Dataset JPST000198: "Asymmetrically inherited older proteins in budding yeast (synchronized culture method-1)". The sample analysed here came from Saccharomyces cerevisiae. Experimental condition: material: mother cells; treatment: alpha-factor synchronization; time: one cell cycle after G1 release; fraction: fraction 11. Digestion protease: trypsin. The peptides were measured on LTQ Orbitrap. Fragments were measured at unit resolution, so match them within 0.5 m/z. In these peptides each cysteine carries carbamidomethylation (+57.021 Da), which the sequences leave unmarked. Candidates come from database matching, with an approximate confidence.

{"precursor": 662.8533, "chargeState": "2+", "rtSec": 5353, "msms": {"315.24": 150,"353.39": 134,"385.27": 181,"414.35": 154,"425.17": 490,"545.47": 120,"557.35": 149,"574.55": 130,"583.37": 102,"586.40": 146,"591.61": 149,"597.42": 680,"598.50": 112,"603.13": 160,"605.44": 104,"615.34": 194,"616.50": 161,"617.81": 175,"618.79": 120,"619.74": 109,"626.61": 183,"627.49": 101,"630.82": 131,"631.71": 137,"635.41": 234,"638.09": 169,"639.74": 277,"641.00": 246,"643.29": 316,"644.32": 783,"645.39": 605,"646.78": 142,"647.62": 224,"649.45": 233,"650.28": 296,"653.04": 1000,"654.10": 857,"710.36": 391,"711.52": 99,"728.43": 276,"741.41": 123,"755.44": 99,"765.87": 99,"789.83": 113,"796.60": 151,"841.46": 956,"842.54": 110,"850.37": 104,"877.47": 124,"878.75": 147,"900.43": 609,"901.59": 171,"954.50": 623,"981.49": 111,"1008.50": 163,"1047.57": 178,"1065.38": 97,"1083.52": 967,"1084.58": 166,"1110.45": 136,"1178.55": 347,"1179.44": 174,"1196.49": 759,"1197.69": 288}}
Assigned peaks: 425.17 y3; 710.36 y6; 841.46 y7; 954.50 y8; 1083.52 y9; 1196.49 y10; 615.34 b5; 728.43 b6; 900.43 b8; 1047.57 b9; 1178.55 b10; 597.42 y5 or b5-H2O; 711.52 y6 isotope; 842.54 y7 isotope; 901.59 b8 isotope; 1084.58 y9 isotope; 1179.44 b10 isotope; 1197.69 y10 isotope
Best hit: KLEIMLGDFMK
Reliability: very strong
PTMs: none
Monoisotopic mass: 1323.6931 Da
Mass error: -0.8 ppm
Backbone bonds with an ion: 9 of 10
Organism: Saccharomyces cerevisiae
Neutral mass: 1323.692 Da
Order taken from the database: G7-D8